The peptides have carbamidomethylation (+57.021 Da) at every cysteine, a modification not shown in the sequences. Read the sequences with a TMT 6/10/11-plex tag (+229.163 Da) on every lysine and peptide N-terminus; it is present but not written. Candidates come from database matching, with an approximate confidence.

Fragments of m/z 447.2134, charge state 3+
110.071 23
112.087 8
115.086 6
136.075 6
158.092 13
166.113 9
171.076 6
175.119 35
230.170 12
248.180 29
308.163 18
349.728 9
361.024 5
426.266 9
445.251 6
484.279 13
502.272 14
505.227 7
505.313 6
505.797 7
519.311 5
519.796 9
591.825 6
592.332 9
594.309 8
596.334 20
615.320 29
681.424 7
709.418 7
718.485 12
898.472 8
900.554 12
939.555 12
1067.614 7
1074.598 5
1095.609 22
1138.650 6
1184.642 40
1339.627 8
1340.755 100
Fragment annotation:
m/z 112.087: imm. R-NH3
m/z 136.075: imm. Y
m/z 158.092: y1-NH3
m/z 166.113: y2²⁺
m/z 175.119: y1
m/z 230.170: whole tag
m/z 505.227: b2
m/z 1339.627: prec
Top candidate: DCPEYDRR (0.90)
PTMs: only the fixed ones
Precursor mass error: -0.4 ppm
Intensity explained: 17%
Bond coverage: 3 of 7
Protein match: Xylosyl- and glucuronyltransferase LARGE1 (LARGE1, O95461)
Residues: 666-673
Precursor neutral mass: 1338.618 Da
Order taken from the database: D1-C2, P3-D6

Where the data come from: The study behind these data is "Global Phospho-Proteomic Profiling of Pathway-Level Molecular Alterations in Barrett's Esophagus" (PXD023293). organism=Homo sapiens. Sample conditions: material: esophageal biopsy; multiplexed: Barrett's esophagus, paired adjacent normal and non-Barrett's control biopsies. The protein sample was treated with trypsin for digestion. Data were collected on Q Exactive HF-X. Multiply charged fragments may be listed at their singly charged m/z, since the data were charge-deconvoluted.